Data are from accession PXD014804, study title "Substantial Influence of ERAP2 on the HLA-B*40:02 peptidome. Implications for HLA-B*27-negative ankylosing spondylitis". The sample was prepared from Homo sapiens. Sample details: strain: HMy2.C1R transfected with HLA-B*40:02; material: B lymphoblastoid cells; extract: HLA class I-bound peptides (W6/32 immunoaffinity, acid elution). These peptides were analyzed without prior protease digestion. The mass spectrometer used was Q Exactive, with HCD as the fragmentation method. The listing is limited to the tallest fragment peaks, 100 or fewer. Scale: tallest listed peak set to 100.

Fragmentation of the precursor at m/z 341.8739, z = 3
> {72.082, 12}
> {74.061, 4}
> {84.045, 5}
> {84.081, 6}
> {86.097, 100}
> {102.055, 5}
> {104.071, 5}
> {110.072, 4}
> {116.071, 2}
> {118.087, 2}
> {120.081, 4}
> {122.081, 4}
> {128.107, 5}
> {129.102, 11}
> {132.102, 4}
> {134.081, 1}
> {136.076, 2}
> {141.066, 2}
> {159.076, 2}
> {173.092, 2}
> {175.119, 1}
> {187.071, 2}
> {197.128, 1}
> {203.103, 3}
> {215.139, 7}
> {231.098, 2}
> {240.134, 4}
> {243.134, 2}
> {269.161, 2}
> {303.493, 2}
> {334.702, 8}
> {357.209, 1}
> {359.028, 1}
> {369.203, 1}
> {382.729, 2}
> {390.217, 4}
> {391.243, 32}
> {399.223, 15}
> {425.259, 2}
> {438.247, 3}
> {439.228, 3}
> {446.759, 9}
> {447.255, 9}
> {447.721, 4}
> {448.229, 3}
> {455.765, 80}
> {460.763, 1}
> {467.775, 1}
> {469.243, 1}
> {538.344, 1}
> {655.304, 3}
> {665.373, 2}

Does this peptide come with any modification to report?
No, there is none to report.

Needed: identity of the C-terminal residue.
The residue is leucine or isoleucine (L/I).

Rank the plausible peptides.
1. IESRIHRL 0.95

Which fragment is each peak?
86.10 -> imm L/I, 455.77 -> y7²⁺, 391.24 -> y6²⁺, 447.26 -> y7-NH3²⁺, 446.76 -> b7²⁺, 215.14 -> a2, 102.06 -> imm E, 84.05 -> imm E-H2O, 132.10 -> y1, 110.07 -> imm H, 438.25 -> b7-NH3²⁺, 243.13 -> b2, 382.73 -> y6-NH3²⁺, 425.26 -> y3, 538.34 -> y4, 469.24 -> b4-NH3

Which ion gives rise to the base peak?
The peak at m/z 86.097 is assigned to imm L/I, which represents the immonium ion of leucine or isoleucine.